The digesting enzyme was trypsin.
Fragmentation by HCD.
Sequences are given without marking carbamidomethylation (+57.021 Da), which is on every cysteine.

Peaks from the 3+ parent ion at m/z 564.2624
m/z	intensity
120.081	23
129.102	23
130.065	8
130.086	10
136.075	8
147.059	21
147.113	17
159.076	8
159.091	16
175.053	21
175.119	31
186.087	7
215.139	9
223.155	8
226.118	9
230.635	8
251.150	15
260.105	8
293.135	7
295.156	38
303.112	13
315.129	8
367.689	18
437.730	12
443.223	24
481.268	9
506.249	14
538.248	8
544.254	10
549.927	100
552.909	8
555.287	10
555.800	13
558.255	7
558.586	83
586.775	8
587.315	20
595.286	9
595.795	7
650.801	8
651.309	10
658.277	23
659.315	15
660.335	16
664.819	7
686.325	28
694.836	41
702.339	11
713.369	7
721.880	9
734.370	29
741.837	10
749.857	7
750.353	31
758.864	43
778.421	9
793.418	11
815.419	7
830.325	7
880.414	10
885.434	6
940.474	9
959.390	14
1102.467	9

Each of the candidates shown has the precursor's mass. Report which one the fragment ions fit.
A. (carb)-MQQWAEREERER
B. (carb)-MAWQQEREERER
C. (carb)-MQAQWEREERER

(carb)-MQAQWEREERER (C).

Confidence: 99%
Fragment annotation: [(147.059, "a_1"), (159.091, "imm. W"), (175.053, "b_1"), (175.119, "y_1"), (230.635, "y_3++"), (295.156, "y_4++"), (303.112, "b_2"), (437.730, "y_6++"), (506.249, "y_11+++"), (558.255, "prec-H2O+++"), (558.586, "prec-NH3+++"), (586.775, "y_8-NH3++"), (595.286, "y_8++"), (650.801, "y_9-NH3++"), (659.315, "y_9++"), (686.325, "y_10-NH3++"), (694.836, "y_10++"), (749.857, "y_11-H2O++"), (750.353, "y_11-NH3++"), (758.864, "y_11++"), (1102.467, "b_8")]